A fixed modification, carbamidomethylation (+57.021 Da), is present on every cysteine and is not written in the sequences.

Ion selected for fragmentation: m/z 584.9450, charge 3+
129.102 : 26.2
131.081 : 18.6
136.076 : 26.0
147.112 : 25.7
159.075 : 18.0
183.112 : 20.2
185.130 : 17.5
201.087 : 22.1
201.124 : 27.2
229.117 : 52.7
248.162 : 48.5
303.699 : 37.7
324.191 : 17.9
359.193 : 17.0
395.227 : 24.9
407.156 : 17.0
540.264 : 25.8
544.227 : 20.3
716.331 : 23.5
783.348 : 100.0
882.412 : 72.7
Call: EVIAEDDVVNEYETK (confidence 0.90)
Formula: C75H117N17O31
Theoretical neutral mass: 1751.8101 Da
Error: +1.7 ppm
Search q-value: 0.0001
Residues whose order the peaks leave open: E1-V2, I3-V8, N10-E11, Y12-E13
Fragment annotation:
129.102  y1-H2O
136.076  immonium Y
147.112  y1
201.087  internal AE
201.124  a2
229.117  b2
248.162  y2
324.191  b3-H2O
359.193  y3-H2O
395.227  b4-H2O
407.156  internal NEY
540.264  y4
783.348  y6
882.412  y7

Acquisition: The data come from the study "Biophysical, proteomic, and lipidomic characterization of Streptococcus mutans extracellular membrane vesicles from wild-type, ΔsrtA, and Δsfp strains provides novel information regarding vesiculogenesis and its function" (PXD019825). The sample under study is from Streptococcus mutans serotype C. Recorded for this sample: material: cytoplasmic membrane; medium: Terleckyj defined medium; genotype: sfp deletion. Digestion was done with trypsin. Mass spectrometer: Q Exactive HF.